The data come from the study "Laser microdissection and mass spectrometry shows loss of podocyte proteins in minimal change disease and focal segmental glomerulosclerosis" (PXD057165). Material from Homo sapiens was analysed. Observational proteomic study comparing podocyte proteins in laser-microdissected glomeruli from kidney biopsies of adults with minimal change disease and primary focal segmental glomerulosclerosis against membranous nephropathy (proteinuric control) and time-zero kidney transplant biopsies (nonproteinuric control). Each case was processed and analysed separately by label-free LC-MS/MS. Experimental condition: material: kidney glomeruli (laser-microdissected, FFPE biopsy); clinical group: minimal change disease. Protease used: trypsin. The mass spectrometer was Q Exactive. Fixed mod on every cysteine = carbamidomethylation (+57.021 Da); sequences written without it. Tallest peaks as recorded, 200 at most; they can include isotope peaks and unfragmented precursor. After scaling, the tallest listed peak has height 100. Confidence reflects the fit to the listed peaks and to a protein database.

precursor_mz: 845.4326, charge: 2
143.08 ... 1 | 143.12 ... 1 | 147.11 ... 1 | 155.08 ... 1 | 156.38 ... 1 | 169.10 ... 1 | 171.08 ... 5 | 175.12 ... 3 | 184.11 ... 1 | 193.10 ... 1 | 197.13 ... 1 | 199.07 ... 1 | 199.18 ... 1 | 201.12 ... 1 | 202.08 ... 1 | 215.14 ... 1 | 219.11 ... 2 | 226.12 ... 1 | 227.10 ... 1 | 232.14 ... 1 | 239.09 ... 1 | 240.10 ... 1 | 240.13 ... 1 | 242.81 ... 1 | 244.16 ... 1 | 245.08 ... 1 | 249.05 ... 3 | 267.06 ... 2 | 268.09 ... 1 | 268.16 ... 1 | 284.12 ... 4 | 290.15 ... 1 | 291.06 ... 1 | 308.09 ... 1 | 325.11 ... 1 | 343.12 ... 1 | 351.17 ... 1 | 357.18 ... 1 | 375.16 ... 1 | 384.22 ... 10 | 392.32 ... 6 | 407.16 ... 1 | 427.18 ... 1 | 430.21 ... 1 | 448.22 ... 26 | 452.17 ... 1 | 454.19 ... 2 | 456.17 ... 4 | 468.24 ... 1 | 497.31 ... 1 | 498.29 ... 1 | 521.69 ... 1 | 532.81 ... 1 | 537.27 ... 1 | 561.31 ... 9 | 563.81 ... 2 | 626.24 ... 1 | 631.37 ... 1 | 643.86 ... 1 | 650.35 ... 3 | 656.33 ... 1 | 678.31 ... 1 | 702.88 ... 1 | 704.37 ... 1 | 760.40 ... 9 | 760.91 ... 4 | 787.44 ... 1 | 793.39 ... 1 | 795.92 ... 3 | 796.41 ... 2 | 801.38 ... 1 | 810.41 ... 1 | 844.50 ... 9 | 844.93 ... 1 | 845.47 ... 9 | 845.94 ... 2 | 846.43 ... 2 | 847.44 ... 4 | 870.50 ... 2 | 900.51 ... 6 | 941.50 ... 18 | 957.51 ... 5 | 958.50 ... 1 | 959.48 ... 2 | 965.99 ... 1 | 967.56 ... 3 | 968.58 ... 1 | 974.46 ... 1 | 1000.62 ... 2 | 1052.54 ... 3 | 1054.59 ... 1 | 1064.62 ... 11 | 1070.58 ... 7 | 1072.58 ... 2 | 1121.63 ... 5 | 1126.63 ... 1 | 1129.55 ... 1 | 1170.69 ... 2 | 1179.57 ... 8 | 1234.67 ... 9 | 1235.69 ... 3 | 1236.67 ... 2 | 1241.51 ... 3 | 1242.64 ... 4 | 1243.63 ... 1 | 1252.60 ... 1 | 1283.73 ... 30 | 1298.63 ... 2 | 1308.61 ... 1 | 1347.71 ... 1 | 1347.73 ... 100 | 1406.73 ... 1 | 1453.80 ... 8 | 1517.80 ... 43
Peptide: GDP(+15.99)GP(+15.99)P(+15.99)GPPPVILPGM(+15.99)K (50%); else GDP(+15.99)GP(+15.99)P(+15.99)GPPPVILP(+15.99)GMK (40%)
The fragments leave the site open.
Protein: Collagen alpha-2(IV) chain (COL4A2, P08572); Location: 971-987
Assignments, assuming the first: 143.08: internal-P(+15.99)G-CO, 147.11: y1, 155.08: internal-GP, 171.08: internal-P(+15.99)G, 197.13: internal-PV, 227.10: internal-P(+15.99)P(+15.99), 268.09: b3-H2O, 268.16: internal-LPG, 284.12: internal-P(+15.99)GP(+15.99), 325.11: b4-H2O, 343.12: b4, 351.17: y3, 384.22: y4-CH4SO, 430.21: y4-H2O, 448.22: y4, 454.19: internal-P(+15.99)GP(+15.99)P(+15.99)G, 456.17: b5, 497.31: y5-CH4SO, 532.81: y10^2, 561.31: y5, 626.24: b7, 702.88: y14^2, 870.50: y8, 967.56: y9, 1000.62: y10-CH4SO, 1064.62: y10, 1121.63: y11, 1129.55: b12, 1170.69: y12-CH4SO, 1234.67: y12, 1242.64: b13, 1283.73: y13-CH4SO, 1347.73: y13, 1453.80: y15-CH4SO, 1517.80: y15